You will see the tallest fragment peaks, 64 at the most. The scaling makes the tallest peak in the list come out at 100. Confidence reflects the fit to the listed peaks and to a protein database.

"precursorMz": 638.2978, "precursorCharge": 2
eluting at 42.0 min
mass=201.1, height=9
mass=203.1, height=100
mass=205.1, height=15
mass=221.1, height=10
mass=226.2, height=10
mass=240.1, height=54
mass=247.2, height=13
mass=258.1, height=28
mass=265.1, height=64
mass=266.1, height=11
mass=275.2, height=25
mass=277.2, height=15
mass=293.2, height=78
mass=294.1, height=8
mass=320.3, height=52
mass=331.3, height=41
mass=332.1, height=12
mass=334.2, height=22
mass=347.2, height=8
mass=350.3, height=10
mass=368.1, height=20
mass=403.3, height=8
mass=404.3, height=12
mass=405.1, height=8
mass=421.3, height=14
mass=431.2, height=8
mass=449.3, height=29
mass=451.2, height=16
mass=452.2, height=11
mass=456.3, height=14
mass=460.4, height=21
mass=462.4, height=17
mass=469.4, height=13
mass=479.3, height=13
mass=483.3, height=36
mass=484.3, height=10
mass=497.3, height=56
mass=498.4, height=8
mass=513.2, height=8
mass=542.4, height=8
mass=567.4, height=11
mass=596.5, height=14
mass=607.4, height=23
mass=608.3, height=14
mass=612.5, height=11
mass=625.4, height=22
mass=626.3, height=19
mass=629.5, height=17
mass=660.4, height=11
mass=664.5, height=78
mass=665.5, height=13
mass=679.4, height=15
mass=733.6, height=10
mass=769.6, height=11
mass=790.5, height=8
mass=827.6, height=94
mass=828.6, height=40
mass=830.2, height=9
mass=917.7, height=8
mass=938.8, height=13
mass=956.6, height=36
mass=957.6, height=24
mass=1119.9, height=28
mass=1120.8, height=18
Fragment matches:
y2+ +PS	203.1
y3+ +K	331.3
y4+ +E	460.4
y5+ +F	607.4
y6+ +G	664.5
y7+ +Y	827.6
y8+ +E	956.6
b3+ +GVY	320.3
b4+ +E	449.3
b5+ +Y	612.5
b4-H2O+	431.2
a4+	421.3
parent-H2O++	629.5
y6+ isotope	665.5
y7+ isotope	828.6
y8+ isotope	957.6
Peptide: GVYEYGFEKPS
Certainty: 0.99
Formula: C60H82N12O19 | Mass error: -0.7 ppm | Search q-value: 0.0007 | Cleavage: one end was not made by the enzyme

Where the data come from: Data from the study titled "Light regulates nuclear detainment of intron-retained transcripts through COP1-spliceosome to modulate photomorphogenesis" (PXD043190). Source species: Arabidopsis thaliana. Digestion: trypsin. Instrument and fragmentation method: Orbitrap Fusion, HCD. Fragments were measured at unit resolution, so match them within 0.5 m/z.